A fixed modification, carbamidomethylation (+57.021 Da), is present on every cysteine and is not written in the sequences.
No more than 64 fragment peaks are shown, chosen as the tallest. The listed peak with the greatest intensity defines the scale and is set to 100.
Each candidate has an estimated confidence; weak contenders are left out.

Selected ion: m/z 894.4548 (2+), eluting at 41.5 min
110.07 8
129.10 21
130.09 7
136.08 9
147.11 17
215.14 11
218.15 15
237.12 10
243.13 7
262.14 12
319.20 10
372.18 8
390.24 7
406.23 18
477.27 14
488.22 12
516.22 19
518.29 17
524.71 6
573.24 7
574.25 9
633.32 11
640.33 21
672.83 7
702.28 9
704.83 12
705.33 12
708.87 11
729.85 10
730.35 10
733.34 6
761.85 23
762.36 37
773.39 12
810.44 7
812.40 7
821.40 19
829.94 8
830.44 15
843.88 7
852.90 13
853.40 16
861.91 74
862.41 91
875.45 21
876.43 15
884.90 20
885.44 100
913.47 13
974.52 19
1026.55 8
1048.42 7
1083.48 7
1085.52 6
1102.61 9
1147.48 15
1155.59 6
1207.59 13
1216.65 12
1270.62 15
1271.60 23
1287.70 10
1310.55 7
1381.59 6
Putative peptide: ELEEANKVIEDQKDK [almost certain]
Formula: C75H126N20O30
Mass error: +0.1 ppm
Matched intensity: 44%
Bonds covered: 14 of 14
Source protein: Protein GrpE (grpE, A0A414LL18)
Position in protein: 64-78
Organism: Bacteroides intestinalis
Precursor neutral mass: 1786.895 Da
Order not fixed by the main ion series: none
Ions assigned: {"885.44": "precursor-H2O^2", "762.36": "y6", "875.45": "y7", "129.10": "y1-H2O", "974.52": "y8", "821.40": "b14^2", "147.11": "y1", "518.29": "y4", "830.44": "y14^2+i", "1270.62": "b11", "913.47": "b8", "1216.65": "y10", "773.39": "y13^2", "262.14": "y2", "708.87": "y12^2", "633.32": "y5", "215.14": "a2", "1287.70": "y11", "1102.61": "y9", "1026.55": "b9", "829.94": "y14^2", "372.18": "b3", "130.09": "y1-NH3", "812.40": "b14-H2O^2", "243.13": "b2", "390.24": "y3", "1155.59": "b10"}
Probable co-eluting peptide: TYGGHGEQM(+15.99)AVYASTAK/2 at m/z 893.91, with y2 218.15, y3 319.20, y4 406.23, y5 477.27, b5 516.22, b6 573.24, y6 640.33, b7 702.28, y8 810.44, b10 1048.42, b11 1147.48, y12 1271.60, b12 1310.55, b13 1381.59

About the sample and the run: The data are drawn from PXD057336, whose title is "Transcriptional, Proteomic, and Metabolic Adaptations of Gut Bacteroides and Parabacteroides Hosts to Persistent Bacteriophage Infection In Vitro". Digestion of the proteins employed trypsin. Instrument: Orbitrap Exploris 480 (fragmentation by HCD).